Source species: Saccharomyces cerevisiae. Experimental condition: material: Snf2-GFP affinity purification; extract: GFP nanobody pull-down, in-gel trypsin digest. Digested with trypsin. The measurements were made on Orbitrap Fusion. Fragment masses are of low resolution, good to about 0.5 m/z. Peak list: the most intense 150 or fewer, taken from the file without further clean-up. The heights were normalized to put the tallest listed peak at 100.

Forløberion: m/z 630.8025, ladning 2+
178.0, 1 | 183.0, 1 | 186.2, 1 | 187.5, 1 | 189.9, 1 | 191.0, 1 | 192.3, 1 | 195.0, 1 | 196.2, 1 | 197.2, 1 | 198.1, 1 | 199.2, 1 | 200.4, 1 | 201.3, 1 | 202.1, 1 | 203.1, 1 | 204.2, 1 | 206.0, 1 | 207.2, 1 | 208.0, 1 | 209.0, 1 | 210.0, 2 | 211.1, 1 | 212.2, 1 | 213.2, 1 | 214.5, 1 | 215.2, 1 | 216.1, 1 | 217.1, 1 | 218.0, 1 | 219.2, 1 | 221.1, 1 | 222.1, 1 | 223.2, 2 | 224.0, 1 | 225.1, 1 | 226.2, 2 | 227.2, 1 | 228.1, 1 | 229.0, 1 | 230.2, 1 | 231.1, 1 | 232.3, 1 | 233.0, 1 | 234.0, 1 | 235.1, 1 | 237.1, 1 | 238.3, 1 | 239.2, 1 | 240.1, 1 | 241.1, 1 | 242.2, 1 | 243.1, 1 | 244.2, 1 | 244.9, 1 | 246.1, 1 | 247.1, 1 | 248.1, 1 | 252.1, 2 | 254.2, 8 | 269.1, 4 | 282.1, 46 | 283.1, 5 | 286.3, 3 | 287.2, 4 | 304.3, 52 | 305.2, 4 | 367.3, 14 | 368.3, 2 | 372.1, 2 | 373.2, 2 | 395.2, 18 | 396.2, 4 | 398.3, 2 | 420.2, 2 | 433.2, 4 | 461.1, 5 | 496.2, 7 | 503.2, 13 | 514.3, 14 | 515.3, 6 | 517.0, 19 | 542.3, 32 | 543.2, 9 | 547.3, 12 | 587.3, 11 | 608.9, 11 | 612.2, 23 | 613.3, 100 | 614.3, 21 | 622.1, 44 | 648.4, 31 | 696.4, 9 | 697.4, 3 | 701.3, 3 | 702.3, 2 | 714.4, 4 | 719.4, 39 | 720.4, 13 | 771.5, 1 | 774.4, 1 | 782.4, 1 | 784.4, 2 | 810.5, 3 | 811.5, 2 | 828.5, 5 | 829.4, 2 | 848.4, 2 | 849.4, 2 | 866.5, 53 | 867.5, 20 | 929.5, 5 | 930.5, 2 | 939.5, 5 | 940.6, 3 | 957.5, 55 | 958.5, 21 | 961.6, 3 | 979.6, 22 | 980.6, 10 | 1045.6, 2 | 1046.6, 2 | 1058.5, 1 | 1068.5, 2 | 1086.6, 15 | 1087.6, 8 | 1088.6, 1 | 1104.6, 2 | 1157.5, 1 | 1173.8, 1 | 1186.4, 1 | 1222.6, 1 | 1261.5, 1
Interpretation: SH(cam)IFATNEER
Estimated probability: 55%
Not ruled out: (cam)-SHIFATNEER [35%]
The peaks do not settle the modification site.
Protein: SWI/SNF complex subunit SWI3 (SWI3, P32591); Position in protein: 668-677; Taxon: Saccharomyces cerevisiae; Observed mass: 1259.590 Da
Fragment matches (best match): 254.2 (a2), 282.1 (b2), 286.3 (y2-H2O), 287.2 (y2-NH3), 304.3 (y2), 367.3 (a3), 395.2 (b3), 396.2 (b3 13C), 433.2 (y3), 514.3 (a4), 542.3 (b4), 543.2 (b4 13C), 547.3 (y4), 587.3 (y9++), 613.3 (b5), 614.3 (b5 13C), 622.1 (precursor-H2O++), 648.4 (y5), 696.4 (b6-H2O), 697.4 (b6-H2O 13C), 701.3 (y6-H2O), 714.4 (b6), 719.4 (y6), 720.4 (y6 13C), 810.5 (b7-H2O), 828.5 (b7), 829.4 (b7 13C), 848.4 (y7-H2O), 866.5 (y7), 867.5 (y7 13C), 929.5 (a8), 939.5 (b8-H2O), 957.5 (b8), 958.5 (b8 13C), 961.6 (y8-H2O), 979.6 (y8), 980.6 (y8 13C), 1086.6 (b9), 1087.6 (b9 13C)